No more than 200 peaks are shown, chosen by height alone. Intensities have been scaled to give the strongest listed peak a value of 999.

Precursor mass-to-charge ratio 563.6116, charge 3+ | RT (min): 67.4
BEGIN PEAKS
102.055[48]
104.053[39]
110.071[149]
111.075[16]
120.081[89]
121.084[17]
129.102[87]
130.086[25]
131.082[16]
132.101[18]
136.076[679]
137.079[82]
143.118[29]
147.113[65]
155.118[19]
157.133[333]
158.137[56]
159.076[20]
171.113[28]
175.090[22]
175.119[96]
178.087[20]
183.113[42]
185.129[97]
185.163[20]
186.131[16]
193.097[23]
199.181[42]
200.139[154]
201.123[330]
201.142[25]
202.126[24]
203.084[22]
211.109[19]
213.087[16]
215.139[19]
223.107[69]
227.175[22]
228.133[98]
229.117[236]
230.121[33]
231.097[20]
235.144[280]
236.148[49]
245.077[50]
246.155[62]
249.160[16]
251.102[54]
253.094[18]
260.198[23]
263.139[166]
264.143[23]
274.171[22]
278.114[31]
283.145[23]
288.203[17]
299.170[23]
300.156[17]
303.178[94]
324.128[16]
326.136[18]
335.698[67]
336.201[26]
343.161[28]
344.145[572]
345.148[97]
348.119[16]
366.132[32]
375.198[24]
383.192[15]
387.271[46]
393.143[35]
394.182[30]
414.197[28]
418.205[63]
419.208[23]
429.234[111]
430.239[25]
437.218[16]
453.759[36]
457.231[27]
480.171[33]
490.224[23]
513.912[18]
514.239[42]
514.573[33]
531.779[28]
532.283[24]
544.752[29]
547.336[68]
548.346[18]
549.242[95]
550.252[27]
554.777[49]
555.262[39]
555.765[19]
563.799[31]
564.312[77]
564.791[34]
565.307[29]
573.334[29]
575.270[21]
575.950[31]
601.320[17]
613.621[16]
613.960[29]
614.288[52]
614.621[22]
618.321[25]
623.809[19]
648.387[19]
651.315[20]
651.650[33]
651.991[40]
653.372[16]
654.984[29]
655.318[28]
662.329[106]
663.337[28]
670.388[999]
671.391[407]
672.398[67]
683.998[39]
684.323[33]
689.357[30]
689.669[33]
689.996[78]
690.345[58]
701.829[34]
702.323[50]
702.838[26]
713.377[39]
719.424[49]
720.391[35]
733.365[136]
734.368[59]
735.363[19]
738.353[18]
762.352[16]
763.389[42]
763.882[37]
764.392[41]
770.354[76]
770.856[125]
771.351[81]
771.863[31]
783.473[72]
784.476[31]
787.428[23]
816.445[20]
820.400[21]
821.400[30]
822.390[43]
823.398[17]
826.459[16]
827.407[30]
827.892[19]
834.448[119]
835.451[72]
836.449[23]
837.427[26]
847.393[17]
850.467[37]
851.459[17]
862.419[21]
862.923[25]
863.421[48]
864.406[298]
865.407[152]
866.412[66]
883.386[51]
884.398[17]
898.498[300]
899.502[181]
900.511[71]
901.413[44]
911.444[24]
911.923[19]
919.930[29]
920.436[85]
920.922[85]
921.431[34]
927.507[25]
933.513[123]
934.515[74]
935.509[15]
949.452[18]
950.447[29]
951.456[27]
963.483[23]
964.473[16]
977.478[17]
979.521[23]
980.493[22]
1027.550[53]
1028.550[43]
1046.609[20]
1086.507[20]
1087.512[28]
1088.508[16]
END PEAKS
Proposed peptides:
1. YSDYNIVDATPFKR (high, 99%)
Formula: C77H113N19O24
Monoisotopic mass: 1687.8206 Da
Share of listed intensity explained: 14%
Cleavages seen: 10 of 13
Peak identities:
136.08: Y immonium
933.51: y8
834.45: y7
175.12: y1
120.08: F immonium
137.08: Y immonium+i
934.52: y8+i
835.45: y7+i
223.11: a2
547.34: y4
251.10: b2
719.42: y6
763.39: y13²⁺
366.13: b3
836.45: y7+2i
274.17: y4²⁺
816.45: y7-H2O
1046.61: y9
648.39: y5
121.08: F immonium+i
348.12: b3-H2O
Probable second peptide in the scan: VEDIPADVLR [z=2] - b2 229.12, y2 288.20, b3 344.15, y3 387.27, b4 457.23, y5 573.33, y6 670.39, y7 783.47, y8 898.50, y9 1027.55

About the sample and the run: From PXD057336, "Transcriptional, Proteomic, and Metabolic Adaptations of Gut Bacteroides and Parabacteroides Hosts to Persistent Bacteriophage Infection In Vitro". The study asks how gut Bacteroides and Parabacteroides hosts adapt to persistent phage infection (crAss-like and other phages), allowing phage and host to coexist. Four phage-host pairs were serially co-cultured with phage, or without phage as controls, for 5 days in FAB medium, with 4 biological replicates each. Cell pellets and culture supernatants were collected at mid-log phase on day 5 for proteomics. Peptides were produced with trypsin as the protease. The instrument in this experiment was Orbitrap Exploris 480; ions were fragmented by HCD.